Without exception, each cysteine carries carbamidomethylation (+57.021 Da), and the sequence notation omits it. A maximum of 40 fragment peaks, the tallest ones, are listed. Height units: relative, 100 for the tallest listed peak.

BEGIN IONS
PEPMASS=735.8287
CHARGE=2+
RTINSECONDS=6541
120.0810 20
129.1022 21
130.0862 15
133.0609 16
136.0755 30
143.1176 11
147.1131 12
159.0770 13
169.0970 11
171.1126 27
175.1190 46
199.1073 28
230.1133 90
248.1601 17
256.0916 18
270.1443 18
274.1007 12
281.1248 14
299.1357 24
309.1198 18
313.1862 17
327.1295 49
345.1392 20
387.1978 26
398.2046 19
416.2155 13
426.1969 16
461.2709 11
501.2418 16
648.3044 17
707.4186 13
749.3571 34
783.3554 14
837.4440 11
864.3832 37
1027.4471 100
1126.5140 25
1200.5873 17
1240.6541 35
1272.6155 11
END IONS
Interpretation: EGSAVYDTFNPDR (prob. 0.99)
Modifications: none
Chemical formula: C63H91N17O24
Monoisotopic mass: 1469.6423 Da
Mass error: +0.4 ppm
Measured neutral mass: 1469.643 Da
Residues whose order the peaks leave open: E1-S3, P11-D12
Assigned peaks:
* 120.08 = Imm-F
* 136.08 = Imm-Y
* 143.12 = int. AV-CO
* 159.08 = a2
* 171.11 = int. AV
* 175.12 = y1
* 256.09 = b3-H2O
* 274.10 = b3
* 327.13 = b4-H2O
* 345.14 = b4
* 387.20 = y3
* 426.20 = b5-H2O
* 501.24 = y4
* 648.30 = y5
* 749.36 = y6
* 864.38 = y7
* 1027.45 = y8
* 1126.51 = y9

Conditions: Sample conditions: organism: cyanobacterial consortium (Candidatus Phormidium alkaliphilum with heterotrophic bacteria); material: cell pellet; treatment: 13C-bicarbonate (2% 13C); setting: stirred photobioreactor, 16:8 h light:dark. Protease for the digest: trypsin. Run on Q Exactive, fragmented with HCD.